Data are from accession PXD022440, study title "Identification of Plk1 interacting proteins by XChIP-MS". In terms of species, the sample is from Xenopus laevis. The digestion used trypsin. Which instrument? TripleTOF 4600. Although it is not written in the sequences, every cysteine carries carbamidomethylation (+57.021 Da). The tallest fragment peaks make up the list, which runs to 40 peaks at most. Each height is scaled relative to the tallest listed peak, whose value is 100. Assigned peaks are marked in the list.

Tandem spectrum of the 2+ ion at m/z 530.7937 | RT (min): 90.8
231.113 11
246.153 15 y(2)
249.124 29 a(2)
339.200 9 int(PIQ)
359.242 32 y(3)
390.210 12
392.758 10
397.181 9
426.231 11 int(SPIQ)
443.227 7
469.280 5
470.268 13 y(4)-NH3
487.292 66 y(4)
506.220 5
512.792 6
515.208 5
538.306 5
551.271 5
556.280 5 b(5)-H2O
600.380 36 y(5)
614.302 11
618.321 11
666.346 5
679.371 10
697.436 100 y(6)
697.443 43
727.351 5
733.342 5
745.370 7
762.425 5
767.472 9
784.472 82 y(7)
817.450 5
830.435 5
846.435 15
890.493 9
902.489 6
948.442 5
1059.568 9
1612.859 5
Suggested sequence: EFSPIQIAR [99%]
Molecular formula: C48H77N13O14; Precursor mass error: +1.5 ppm; Explained intensity: 62%; Source protein: Monofunctional C1-tetrahydrofolate synthase, mitochondrial (mthfd1l.L, A0A974CUW0); Position in protein: 513-521; Protein's organism: Xenopus laevis; Order not shown by the fragments: E1-F2, A8-R9